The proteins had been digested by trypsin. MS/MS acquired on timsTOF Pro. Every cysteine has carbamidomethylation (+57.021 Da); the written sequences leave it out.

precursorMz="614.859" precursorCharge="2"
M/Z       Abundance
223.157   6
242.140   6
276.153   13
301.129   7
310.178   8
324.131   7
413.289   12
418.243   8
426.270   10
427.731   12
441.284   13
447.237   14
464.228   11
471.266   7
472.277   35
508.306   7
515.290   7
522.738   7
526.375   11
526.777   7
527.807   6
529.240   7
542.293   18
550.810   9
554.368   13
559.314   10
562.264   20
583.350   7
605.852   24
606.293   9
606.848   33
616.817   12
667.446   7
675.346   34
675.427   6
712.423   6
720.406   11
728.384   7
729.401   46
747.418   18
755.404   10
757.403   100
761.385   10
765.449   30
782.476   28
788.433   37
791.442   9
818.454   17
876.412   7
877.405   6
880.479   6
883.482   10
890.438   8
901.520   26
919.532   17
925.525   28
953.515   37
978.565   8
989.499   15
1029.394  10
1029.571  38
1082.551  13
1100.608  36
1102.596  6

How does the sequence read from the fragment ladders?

The precursor sits at m/z 614.859 with charge 2+, so the neutral mass is 1227.703 Da.

y series from the C-terminal end, starting value H2O + H+ (19.018):
y2 310.178: +291.160 = a gap that could be K + Y
y3 447.237: +137.059 = H
y4 562.264: +115.027 = D
y5 675.346: +113.082 = L/I
y6 788.433: +113.087 = L/I
y7 901.520: +113.087 = L/I
y? 1029.571: +128.051 = a gap that could be Q, or A + G
y? 1100.608: +71.037 = A
From the last y ion up to MH+: 128.10 = K

b ladder as read from the N-terminus, with a proton (1.007) as the base:
b? 441.284: +440.277 = an unread stretch
b? 554.368: +113.084 = L/I
b? 667.446: +113.078 = L/I
b? 782.476: +115.030 = D
b? 919.532: +137.056 = H
Whole peptide (MH+, less water) minus the last b ion: 291.17 = a gap that could be K + Y

Together the steps give KA<128.051>LLLDH<291.160>, with each open stretch written as its mass. Each L may be isoleucine.

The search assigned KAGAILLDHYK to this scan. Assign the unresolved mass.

Gap 128.051 -> GA (128.059)
Gap 291.160 -> YK (291.158)
The peptide's calculated mass is 1227.698 Da.

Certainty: very strong, 99%
Ion assignments: [(310.18, "y2"), (413.29, "a5"), (441.28, "b5"), (447.24, "y3"), (515.29, "y9++"), (526.38, "a6"), (529.24, "internal LDHY"), (542.29, "y10-NH3++"), (550.81, "y10++"), (554.37, "b6"), (562.26, "y4"), (605.85, "parent-H2O++"), (667.45, "b7"), (675.35, "y5"), (765.45, "b8-NH3"), (782.48, "b8"), (788.43, "y6"), (901.52, "y7"), (919.53, "b9"), (1029.57, "y9"), (1100.61, "y10")]